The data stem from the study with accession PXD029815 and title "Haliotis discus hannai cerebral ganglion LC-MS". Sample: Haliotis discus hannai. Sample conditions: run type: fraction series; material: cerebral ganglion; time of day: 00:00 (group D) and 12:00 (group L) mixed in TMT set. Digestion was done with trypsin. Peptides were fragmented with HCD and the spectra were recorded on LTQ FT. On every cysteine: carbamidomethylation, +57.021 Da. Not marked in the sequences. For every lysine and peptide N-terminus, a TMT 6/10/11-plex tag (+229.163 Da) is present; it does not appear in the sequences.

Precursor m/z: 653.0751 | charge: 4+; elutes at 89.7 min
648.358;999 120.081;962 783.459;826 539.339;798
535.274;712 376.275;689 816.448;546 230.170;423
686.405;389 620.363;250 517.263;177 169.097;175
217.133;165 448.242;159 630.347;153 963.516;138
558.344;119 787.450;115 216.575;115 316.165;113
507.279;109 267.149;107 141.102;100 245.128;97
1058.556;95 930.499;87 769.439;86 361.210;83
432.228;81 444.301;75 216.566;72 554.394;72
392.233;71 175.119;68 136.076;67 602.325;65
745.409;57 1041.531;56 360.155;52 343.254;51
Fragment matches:
376.28 → y1
539.34 → y2
686.41 → y3
783.46 → y4
392.23 → y4++
361.21 → b1
448.24 → b2
535.27 → b3
648.36 → b4
745.41 → b5
816.45 → b6
963.52 → b7
517.26 → b3-H2O
630.35 → b4-H2O
507.28 → a3
620.36 → a4
141.10 → internal PA-CO
169.10 → internal PA
217.13 → internal PF-CO
245.13 → internal PF
316.17 → internal PAF
120.08 → F immonium
136.08 → Y immonium
230.17 → cleaved tag
Best hit: MSSIPAFFGDDSNNNPFYK
Posterior probability: 99%
PTMs: only the fixed ones
Mass error: +1.5 ppm
Share of listed intensity explained: 86%
Bonds covered: 11 of 18
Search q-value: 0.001
Observed mass: 2608.271 Da
Residues the ladder does not order: F8-N15